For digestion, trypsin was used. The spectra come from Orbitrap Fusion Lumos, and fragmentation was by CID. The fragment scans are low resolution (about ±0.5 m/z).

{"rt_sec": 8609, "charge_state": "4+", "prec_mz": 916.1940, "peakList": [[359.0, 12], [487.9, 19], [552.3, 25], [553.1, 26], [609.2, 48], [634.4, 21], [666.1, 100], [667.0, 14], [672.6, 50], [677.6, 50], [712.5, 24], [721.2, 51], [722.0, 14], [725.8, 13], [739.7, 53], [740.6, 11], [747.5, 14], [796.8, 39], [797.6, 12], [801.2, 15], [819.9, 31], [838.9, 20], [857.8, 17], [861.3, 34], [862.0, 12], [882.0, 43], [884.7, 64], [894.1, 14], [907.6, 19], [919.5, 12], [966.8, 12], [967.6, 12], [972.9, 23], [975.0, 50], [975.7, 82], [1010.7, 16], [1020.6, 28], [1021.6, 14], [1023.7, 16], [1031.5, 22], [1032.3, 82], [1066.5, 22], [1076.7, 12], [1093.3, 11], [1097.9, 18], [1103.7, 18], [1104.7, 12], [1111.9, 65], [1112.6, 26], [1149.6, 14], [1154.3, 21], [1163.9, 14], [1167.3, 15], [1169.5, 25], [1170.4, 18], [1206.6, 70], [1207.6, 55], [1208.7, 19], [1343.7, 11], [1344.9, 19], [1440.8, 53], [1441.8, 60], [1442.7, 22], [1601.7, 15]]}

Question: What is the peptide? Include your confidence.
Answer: (+229.16)-K(+229.16)EEEELNFNEDILC(+57.02)PHGELC(+57.02)ISENER (prob. 99%)

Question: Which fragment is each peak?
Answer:
  634.4 y5
  747.5 y6
  907.6 y7
  1020.6 y8
  1149.6 y9
  1206.6 y10
  1343.7 y11
  672.6 y11++
  1440.8 y12
  721.2 y12++
  801.2 y13++
  857.8 y14++
  1093.3 y18++
  1344.9 y22++
  359.0 b2++
  487.9 b4++
  1103.7 b5
  552.3 b5++
  609.2 b6++
  666.1 b7++
  739.7 b8++
  796.8 b9++
  861.3 b10++
  1031.5 b13++
  1111.9 b14++
  819.9 b16+++
  838.9 b17+++
  919.5 b19+++
  972.9 b20+++
  1010.7 b21+++
  975.0 b12++ or b4
  1021.6 y8 13C
  1104.7 b5 13C
  1207.6 y10 13C

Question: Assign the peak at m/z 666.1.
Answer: m/z 666.1: b7++, the first 7 residues (KEEEELN), charge 2+.

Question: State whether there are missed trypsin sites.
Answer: It contains 1, located after K1.

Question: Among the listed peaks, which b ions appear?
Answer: b2, b4, b5, b6, b7, b8, b9, b10, b13, b14, b16, b17, b19, b20 and b21.